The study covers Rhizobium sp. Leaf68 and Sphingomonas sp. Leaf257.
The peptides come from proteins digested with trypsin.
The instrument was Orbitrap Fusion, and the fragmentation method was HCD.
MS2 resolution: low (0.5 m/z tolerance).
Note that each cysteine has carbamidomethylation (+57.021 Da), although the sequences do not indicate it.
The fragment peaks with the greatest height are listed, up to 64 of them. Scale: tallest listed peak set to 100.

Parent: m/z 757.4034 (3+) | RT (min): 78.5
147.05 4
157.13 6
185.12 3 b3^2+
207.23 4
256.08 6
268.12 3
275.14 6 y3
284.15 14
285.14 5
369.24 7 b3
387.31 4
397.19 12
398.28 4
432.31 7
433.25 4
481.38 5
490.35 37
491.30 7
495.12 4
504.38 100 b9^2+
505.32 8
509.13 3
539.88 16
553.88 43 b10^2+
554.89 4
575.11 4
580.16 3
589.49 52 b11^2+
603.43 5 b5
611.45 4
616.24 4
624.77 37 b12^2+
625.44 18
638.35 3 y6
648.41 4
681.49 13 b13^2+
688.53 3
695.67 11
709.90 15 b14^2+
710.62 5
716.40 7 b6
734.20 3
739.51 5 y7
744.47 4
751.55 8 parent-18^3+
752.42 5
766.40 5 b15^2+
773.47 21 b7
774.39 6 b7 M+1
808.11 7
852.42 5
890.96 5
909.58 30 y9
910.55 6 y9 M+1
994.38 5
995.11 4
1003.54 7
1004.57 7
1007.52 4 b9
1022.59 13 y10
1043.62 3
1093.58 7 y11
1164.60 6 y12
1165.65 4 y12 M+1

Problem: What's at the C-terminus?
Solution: K, that is, lysine.

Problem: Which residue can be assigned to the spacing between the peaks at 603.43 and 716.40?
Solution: Gap: 112.97 | Match: leucine or isoleucine (L/I) | Residue mass: 113.08

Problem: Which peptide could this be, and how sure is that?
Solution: RPDYALGPHVAALGLTFSEGAK
Chance of being right: 99%

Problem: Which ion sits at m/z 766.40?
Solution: The peak at m/z 766.40 comes from b15^2+, that is, the first 15 residues (RPDYALGPHVAALGL), charge 2+.

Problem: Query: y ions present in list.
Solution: y3, y6, y7, y9, y10, y11 and y12.

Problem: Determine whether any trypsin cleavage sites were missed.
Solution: The peptide contains none.